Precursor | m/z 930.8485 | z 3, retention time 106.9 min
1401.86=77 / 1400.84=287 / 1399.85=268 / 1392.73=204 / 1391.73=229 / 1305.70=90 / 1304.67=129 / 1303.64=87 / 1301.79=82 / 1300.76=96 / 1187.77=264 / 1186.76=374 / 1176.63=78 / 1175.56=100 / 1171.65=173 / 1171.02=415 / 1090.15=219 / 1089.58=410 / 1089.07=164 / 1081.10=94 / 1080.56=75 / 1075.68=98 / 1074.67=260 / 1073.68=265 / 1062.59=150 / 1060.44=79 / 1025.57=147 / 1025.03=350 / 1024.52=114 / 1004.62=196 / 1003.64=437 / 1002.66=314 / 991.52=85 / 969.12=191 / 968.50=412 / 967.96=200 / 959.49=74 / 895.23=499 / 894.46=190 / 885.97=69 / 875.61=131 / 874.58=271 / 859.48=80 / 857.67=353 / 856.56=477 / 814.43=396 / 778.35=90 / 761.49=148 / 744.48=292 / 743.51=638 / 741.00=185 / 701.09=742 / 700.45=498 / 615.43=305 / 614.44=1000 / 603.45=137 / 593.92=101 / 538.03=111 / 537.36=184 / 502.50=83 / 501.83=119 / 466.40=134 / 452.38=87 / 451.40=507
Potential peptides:
#1 [TMTpro]-NALSALGAALNVSDDAFLEYK[TMTpro]: 99%
Molecular formula: C113[13C]14H202N26[15N]4O39 | Precursor error: +5.0 ppm | Explained intensity: 66% | Cleavages seen: 15 of 20 | Protein: Putative membrane protein (KY5_2045, A0A291Q6F1) | Protein positions: 148-168 | Taxon: Streptomyces formicae | Precursor neutral mass: 2789.524 Da
Labelled peaks: y1+ at 451.40; y1+ isotope at 452.38; y5++ at 502.50; y6++ at 538.03; b10++ at 593.92; b3+ at 603.45; y2+ at 614.44; y2+ isotope at 615.43; b12++ at 700.45; y3+ at 743.51; b5+ at 761.49; y4+ at 856.56; b6+ at 874.58; b6+ isotope at 875.61; b16++ at 894.46; y13++ at 895.23; b17++ at 968.50; b8+ at 1002.66; y5+ at 1003.64; y5+ isotope at 1004.62; b18++ at 1025.03; b9+ at 1073.68; y6+ at 1074.67; y6+ isotope at 1075.68; b19++ at 1089.07; b20++ at 1171.02; y7-H2O+ at 1171.65; b10+ or y20++ at 1186.76; b11+ at 1300.76; b11+ isotope at 1301.79; y8+ at 1304.67; y8+ isotope at 1305.70; y9+ at 1391.73; y9+ isotope at 1392.73; b12+ at 1399.85; b12+ isotope at 1400.84

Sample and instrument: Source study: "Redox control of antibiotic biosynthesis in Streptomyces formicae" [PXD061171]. The origin of the sample is Streptomyces formicae. The sample: material: whole-cell biomass; medium: SFM agar; time: 5 days growth. enzyme=trypsin. The fragmentation method was CID, and the measurements were made on Orbitrap Eclipse. The fragment scans are low resolution (about ±0.5 m/z).